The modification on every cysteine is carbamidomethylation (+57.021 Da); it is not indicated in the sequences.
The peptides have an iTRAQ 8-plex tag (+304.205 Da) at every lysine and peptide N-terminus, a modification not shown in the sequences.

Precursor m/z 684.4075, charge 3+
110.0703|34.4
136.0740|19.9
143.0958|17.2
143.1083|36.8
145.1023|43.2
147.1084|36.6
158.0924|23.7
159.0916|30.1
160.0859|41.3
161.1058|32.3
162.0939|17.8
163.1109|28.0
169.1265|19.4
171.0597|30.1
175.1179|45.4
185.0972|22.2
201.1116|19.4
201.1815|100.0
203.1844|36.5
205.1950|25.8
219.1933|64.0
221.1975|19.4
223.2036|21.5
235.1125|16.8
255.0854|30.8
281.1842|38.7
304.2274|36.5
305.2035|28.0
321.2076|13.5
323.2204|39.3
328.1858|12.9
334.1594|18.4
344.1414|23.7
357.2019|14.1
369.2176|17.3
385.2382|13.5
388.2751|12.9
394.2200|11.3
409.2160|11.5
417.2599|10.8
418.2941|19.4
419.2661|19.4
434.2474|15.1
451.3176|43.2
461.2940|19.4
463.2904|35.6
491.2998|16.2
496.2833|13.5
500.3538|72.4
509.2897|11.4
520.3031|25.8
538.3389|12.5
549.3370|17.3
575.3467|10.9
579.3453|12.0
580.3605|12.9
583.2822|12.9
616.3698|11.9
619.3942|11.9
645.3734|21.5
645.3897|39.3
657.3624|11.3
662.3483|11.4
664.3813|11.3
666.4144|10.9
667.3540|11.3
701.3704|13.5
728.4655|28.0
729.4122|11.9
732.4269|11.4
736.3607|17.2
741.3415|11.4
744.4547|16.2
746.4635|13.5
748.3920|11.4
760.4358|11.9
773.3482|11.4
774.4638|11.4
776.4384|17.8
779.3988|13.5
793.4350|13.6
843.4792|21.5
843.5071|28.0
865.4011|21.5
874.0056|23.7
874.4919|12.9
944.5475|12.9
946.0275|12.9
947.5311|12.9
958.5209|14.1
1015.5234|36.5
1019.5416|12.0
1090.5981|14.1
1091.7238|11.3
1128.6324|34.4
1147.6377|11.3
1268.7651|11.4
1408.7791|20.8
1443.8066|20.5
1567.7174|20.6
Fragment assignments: 175.12 [y1 +R], 500.35 [y4 +LIV], 728.47 [y6 +ID], 843.51 [y7 +D], 958.52 [y8 +D], 1015.52 [y9 +G], 1128.63 [y10 +L], 491.30 [b1 +W], 776.44 [b8(2+)], 158.09 [y1-NH3], 538.34 [b4-H2O(2+)], 463.29 [a1], 159.09 [immonium W]
Ranked matches:
1) WKLGDDIDLIVR | 0.99
Modifications: only the fixed ones
Calculated mass: 2050.2036 Da
Precursor mass error: -1.4 ppm
Intensity explained: 18%
Bond coverage: 8 of 11
Source protein: Eukaryotic translation initiation factor 3 subunit D (Eif3d, O70194)
Position in protein: 363-374
Organism: Mus musculus
Precursor neutral mass: 2050.201 Da

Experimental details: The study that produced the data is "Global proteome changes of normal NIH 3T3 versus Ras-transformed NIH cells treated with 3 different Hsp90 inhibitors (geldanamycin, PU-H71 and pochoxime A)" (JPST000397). The biological source of the sample is Mus musculus. Experimental condition: material: cultured fibroblast cells; time: 24 h treatment; medium: DMEM with 10% fetal bovine serum; mixed in run: normal NIH-3T3 and Ras-transformed NIH-3T3 cells treated with vehicle (DMSO), geldanamycin, PU-H71 or pochoxime A. The sample was digested using trypsin. MS/MS acquired on TripleTOF 5600.